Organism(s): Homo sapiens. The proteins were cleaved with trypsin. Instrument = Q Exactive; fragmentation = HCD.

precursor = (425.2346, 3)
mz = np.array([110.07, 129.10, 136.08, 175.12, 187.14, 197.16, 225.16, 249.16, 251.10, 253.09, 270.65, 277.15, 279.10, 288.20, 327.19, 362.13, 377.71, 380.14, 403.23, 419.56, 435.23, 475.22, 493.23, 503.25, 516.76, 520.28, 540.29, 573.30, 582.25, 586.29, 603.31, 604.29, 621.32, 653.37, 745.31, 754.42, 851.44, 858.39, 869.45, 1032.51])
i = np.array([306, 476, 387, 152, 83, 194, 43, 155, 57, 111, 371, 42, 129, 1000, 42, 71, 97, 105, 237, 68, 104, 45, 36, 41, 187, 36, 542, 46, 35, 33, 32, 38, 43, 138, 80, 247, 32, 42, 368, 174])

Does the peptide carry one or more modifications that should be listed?
No modification to report.

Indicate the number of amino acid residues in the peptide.
Residue count: 10.

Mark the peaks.
110.07 is imm H, 136.08 is imm Y, 175.12 is y1, 225.16 is b2-NH3, 249.16 is IY-CO internal, 251.10 is YD-CO internal, 253.09 is HD internal, 270.65 is y4 2+, 277.15 is IY internal, 279.10 is YD internal, 288.20 is y2, 327.19 is y5 2+, 362.13 is YDT-H2O internal, 377.71 is y6 2+, 380.14 is YDT internal, 403.23 is y3, 419.56 is parent-NH3 3+, 435.23 is y7 2+, 493.23 is IYDT internal, 503.25 is b4-NH3, 516.76 is y8 2+, 520.28 is b4, 540.29 is y4, 573.30 is y9 2+, 603.31 is b5-H2O, 604.29 is b5-NH3, 621.32 is b5, 653.37 is y5, 754.42 is y6, 851.44 is y7-H2O, 869.45 is y7, 1032.51 is y8

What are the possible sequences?
KIYDTIHDIR
How sure: 0.99

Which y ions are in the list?
y1, y2, y3, y4, y5, y6, y7, y8 and y9.

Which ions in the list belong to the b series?
b4 and b5.

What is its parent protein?
Catenin alpha-3 (CTNNA3, Q9UI47), residues 612 to 621.